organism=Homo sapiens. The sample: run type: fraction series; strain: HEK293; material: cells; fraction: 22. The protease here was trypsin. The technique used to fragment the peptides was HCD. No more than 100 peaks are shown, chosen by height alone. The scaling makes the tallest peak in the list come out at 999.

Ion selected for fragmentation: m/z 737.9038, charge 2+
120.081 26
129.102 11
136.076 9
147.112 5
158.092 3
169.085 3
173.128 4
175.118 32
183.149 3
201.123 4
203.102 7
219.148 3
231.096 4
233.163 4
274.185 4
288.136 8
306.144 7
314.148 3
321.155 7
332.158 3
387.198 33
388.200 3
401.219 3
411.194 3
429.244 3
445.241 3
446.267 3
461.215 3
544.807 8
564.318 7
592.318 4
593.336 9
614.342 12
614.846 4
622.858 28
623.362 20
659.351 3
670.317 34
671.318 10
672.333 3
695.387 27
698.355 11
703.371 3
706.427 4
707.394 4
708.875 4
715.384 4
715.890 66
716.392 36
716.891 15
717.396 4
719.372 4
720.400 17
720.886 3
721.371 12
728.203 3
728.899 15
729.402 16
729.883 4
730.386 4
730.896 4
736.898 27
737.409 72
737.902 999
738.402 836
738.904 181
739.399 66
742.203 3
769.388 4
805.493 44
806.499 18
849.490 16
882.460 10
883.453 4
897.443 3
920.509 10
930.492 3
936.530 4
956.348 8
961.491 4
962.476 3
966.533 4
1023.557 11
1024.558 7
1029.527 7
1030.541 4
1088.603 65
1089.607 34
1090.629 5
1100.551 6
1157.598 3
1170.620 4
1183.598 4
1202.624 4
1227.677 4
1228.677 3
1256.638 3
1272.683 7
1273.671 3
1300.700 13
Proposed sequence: TQ(+0.98)RPADVIFATVR, probability 99%
Modifications: deamidation on Q2
Monoisotopic mass: 1473.7940 Da
Mass error: -0.6 ppm
Matched intensity: 84%
Bonds covered: 10 of 12
Organism: Homo sapiens
Measured neutral mass: 1473.793 Da
Peak labels: imm. F at 120.081, y(1)-NH3 at 158.092, int. TV-CO at 173.128, y(1) at 175.118, int. TV at 201.123, a(2) at 203.102, b(2) at 231.096, y(2) at 274.185, b(3) at 387.198, b(3) isotope at 388.200, y(4)-NH3 at 429.244, y(4) at 446.267, y(10)^2 at 544.807, b(11)-H2O^2 at 592.318, y(5) at 593.336, y(11)-NH3^2 at 614.342, y(11)-NH3^2 isotope at 614.846, y(11)^2 at 622.858, y(11)^2 isotope at 623.362, b(6) at 670.317, b(6) isotope at 671.318, y(6) at 706.427, precursor-H2O^2 at 728.899, precursor-NH3^2 at 729.402, precursor^2 at 737.902, precursor^2 isotope at 738.402, precursor^2 2nd isotope at 738.904, precursor^2 3rd isotope at 739.399, b(7) at 769.388, y(7) at 805.493, y(7) isotope at 806.499, b(8) at 882.460, y(8) at 920.509, b(9) at 1029.527, y(10) at 1088.603, y(10) isotope at 1089.607, b(10) at 1100.551, b(11)-H2O at 1183.598, y(11)-NH3 at 1227.677, y(11)-NH3 isotope at 1228.677, a(12) at 1272.683, b(12) at 1300.700